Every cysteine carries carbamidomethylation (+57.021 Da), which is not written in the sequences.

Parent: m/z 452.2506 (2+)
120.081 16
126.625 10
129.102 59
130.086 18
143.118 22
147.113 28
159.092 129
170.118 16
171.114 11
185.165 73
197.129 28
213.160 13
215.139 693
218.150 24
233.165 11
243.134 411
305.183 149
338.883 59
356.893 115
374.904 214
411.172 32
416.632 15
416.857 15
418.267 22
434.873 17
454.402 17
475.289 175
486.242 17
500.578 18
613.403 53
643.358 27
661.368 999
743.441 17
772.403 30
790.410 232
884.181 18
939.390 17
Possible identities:
- IEWGISAK | confident, 99%
Calculated mass: 902.4862 Da | Error: +0.5 ppm | Share of listed intensity explained: 79% | Bonds covered: 7 of 7 | Source protein: E3 SUMO-protein ligase ZBED1 (ZBED1, O96006) | Residues: 256-263 | Residues whose order the peaks leave open: none
Labelled peaks: y(1) (147.113), y(2) (218.150), y(3) (305.183), y(4) (418.267), y(5) (475.289), y(6) (661.368), y(7) (790.410), b(2) (243.134), y(1)-H2O (129.102), y(1)-NH3 (130.086), y(6)-H2O (643.358), y(7)-H2O (772.403), a(2) (215.139), int(GI-CO) (143.118), int(GI) (171.114), immonium W (159.092)

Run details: The sample analysed here came from Homo sapiens. Frag. method: HCD.